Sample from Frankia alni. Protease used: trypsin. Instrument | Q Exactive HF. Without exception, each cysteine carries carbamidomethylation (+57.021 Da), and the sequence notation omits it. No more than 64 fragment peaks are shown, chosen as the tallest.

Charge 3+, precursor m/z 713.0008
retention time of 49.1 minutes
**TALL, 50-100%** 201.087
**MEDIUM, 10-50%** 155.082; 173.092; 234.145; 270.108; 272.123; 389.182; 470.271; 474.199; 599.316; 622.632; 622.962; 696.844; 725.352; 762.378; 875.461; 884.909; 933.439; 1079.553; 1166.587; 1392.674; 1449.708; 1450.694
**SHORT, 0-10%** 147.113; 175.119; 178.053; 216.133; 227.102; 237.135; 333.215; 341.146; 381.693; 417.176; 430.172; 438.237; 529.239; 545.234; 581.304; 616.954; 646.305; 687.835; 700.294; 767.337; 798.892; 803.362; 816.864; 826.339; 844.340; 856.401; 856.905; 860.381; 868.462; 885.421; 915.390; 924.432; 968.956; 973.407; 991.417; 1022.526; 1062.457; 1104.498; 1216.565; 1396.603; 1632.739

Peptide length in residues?
20 residues long.

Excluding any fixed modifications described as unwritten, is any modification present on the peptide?
No, none.

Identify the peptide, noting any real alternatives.
AEAPGDFGPESGFLYEHVSK (99%)

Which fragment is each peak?
147.113 y1, 155.082 int(PG), 173.092 a2, 201.087 b2, 216.133 y2-H2O, 227.102 int(PE), 234.145 y2, 237.135 int(HV), 270.108 int(PGD), 272.123 b3, 333.215 y3, 341.146 int(APGD), 381.693 y6(2+), 417.176 int(PGDF), 430.172 int(YEH), 438.237 y7(2+), 470.271 y4, 474.199 int(PGDFG), 529.239 int(YEHV), 581.304 y5-H2O, 599.316 y5, 622.632 y17(3+), 622.962 y17(3+) iso1, 646.305 y18(3+), 687.835 y12-H2O(2+), 696.844 y12(2+), 725.352 y13(2+), 762.378 y6, 798.892 y14(2+), 856.401 y15(2+), 856.905 y15(2+) iso1, 875.461 y7, 884.909 y16(2+), 924.432 y17-H2O(2+), 933.439 y17(2+), 968.956 y18(2+), 1022.526 y8, 1079.553 y9, 1166.587 y10, 1392.674 y12, 1449.708 y13